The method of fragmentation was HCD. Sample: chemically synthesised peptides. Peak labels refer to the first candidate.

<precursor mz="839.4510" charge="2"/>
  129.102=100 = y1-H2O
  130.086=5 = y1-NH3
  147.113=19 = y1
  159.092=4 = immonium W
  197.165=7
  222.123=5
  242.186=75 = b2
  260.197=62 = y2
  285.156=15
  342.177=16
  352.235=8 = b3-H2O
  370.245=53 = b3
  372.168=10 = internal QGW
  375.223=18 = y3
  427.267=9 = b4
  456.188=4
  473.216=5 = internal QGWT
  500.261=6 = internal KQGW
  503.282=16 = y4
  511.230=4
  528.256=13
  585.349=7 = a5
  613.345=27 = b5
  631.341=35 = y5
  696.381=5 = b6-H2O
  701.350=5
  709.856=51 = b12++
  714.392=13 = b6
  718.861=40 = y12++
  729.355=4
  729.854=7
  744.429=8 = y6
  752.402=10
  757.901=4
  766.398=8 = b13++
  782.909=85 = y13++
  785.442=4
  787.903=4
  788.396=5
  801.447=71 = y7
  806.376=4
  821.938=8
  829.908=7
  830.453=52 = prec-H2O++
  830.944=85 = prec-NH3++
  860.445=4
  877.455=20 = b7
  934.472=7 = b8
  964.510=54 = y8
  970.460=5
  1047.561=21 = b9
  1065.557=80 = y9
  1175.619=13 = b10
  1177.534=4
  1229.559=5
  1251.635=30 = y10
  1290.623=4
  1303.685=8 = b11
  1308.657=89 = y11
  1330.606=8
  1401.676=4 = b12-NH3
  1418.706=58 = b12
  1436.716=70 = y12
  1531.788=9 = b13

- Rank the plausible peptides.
  IKQGWTYGIQQDLK (almost certain)

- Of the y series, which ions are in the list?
  y1, y2, y3, y4, y5, y6, y7, y8, y9, y10, y11, y12 and y13.

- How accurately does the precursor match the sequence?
  Theory gives m/z 839.4516; the error is then -0.7 ppm.

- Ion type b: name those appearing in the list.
  b2, b3, b4, b5, b6, b7, b8, b9, b10, b11, b12 and b13.